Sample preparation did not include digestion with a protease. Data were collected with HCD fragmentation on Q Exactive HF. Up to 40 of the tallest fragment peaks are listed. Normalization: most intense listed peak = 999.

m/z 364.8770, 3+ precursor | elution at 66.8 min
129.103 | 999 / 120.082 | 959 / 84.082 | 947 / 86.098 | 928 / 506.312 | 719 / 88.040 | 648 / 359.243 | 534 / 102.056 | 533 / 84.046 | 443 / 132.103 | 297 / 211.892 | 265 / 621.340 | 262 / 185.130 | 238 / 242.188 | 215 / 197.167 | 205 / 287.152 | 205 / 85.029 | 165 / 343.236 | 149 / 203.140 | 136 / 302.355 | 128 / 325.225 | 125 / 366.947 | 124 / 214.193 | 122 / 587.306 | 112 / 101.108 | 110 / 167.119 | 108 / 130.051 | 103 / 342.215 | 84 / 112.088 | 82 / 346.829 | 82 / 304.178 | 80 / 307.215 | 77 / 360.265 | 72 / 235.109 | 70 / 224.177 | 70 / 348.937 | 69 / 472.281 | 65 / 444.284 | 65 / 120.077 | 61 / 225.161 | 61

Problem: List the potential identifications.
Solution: KITEDFRAL
Conf.: secure, 99%
Other possibilities: none close

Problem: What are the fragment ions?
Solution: 120.082 is immonium F; 84.082 is immonium K-NH3; 86.098 is immonium L/I; 506.312 is y4; 88.040 is immonium D; 359.243 is y3; 102.056 is immonium E; 84.046 is immonium E-H2O; 132.103 is y1; 621.340 is y5; 185.130 is y2-H2O; 242.188 is b2; 343.236 is b3; 203.140 is y2; 325.225 is b3-H2O; 214.193 is a2; 587.306 is b5; 101.108 is a1; 342.215 is y3-NH3; 112.088 is immonium R-NH3; 304.178 is internal-FR; 224.177 is b2-H2O; 472.281 is b4; 444.284 is a4; 225.161 is b2-NH3